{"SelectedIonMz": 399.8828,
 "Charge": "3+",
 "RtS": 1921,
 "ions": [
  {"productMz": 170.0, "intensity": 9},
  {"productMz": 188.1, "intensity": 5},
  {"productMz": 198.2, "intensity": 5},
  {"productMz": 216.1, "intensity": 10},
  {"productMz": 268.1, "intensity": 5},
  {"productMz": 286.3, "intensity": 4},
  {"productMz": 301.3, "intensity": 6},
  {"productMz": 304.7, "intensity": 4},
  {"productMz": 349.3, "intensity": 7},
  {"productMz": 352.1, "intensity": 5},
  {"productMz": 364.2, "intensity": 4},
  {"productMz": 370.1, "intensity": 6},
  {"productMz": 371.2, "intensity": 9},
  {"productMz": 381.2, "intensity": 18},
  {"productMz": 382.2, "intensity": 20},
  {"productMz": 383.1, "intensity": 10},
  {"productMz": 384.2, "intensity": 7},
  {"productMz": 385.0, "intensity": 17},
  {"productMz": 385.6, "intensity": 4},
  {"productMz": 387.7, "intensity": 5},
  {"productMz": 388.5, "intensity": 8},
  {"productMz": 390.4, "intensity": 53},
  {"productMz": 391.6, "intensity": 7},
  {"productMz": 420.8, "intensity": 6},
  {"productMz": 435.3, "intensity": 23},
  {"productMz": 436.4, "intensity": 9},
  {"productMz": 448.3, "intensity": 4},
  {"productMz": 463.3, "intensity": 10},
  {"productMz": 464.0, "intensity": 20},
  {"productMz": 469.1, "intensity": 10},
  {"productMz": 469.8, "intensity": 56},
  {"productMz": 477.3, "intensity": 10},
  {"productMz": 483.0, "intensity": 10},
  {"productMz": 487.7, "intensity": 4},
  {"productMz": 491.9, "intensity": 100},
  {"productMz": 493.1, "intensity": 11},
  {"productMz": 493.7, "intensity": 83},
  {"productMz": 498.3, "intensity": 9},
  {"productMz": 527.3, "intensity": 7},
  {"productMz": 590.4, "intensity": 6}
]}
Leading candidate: [+57.0215]-SALAHALQSSR
Reliability: 0.70
Lower-ranked matches: anything else 0.30
Peak annotations: 188.1 a2, 216.1 b2, 301.3 a3, 304.7 b6(2+), 349.3 y3, 382.2 b4-H2O, 435.3 y8(2+), 469.1 b9(2+), 477.3 y4, 483.0 y9-H2O(2+), 491.9 y9(2+), 527.3 y10(2+)

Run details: Sample species: Mus musculus. Recorded for this sample: strain: C57BL/6J; material: soleus muscle; treatment: hypergravity. Cleaved with trypsin. Run on LTQ Orbitrap Elite. Fragments were measured at unit resolution, so match them within 0.5 m/z.